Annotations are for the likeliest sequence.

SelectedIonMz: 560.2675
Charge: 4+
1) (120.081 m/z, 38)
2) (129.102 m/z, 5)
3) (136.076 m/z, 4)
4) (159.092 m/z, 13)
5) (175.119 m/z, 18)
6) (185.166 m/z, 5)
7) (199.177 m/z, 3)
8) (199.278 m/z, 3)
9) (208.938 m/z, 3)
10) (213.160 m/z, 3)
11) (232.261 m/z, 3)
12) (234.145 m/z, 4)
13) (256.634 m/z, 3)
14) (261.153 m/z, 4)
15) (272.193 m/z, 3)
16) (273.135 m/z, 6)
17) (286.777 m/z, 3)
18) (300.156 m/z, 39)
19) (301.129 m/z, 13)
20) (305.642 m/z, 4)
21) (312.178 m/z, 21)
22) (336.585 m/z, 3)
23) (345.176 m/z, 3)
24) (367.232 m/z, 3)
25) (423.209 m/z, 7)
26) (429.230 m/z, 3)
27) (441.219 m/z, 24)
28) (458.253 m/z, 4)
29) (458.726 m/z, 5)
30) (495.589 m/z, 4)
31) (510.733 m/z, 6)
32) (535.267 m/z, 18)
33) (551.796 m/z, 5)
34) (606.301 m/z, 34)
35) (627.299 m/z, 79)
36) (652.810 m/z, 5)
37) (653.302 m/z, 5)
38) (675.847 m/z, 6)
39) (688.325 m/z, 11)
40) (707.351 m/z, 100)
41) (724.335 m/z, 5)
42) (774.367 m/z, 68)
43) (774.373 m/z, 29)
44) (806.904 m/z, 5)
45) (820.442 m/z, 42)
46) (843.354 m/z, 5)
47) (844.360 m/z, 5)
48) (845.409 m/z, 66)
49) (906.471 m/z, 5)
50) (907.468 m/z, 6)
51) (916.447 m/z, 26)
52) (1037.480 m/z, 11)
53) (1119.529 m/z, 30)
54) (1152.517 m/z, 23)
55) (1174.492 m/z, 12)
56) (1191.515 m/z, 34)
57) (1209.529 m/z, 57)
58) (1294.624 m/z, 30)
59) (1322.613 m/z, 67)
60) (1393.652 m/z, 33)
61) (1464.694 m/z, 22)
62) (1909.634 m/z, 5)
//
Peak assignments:
m/z 120.081: imm. F
m/z 136.076: imm. Y
m/z 159.092: imm. W
m/z 175.119: y1
m/z 273.135: a2
m/z 301.129: b2
m/z 305.642: y4-NH3^2
m/z 312.178: y2
m/z 423.209: y6^2
m/z 429.230: b3
m/z 441.219: y3
m/z 458.726: y7^2
m/z 510.733: b9-NH3^2
m/z 535.267: y9-NH3^2
m/z 606.301: b5-NH3
m/z 627.299: y4
m/z 652.810: b12-H2O^2
m/z 653.302: b12-NH3^2
m/z 688.325: b13-H2O^2
m/z 724.335: b14-NH3^2
m/z 774.367: y5
m/z 845.409: y6
m/z 916.447: y7
m/z 1037.480: b9
m/z 1119.529: precursor^2
m/z 1152.517: b10
m/z 1191.515: b11-H2O
m/z 1209.529: b11
m/z 1294.624: a12
m/z 1322.613: b12
m/z 1393.652: b13
m/z 1464.694: b14
Candidate: HYKPPQDGNDGLAAFWEHR
Probability correct: 0.99
Not ruled out: none close
Elemental formula: C101H140N30O29
Calculated monoisotopic mass: 2237.0402 Da
Precursor mass error: +0.3 ppm
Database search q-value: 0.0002
Measured neutral mass: 2237.041 Da
Order not shown by the fragments: H1-Y2, P4-N9

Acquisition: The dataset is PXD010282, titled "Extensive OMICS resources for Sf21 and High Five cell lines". Organisms in this study: Spodoptera frugiperda and Trichoplusia ni. The sample: strain: High Five; material: cells; extract: tryptic peptides, high pH reversed-phase prefractionated; method: MaxQuant Andromeda peak list, HCD FTMS. Protein digestion was performed with trypsin. These are deconvoluted peaks, so an ion of higher charge, the precursor included, can appear at its 1+ m/z.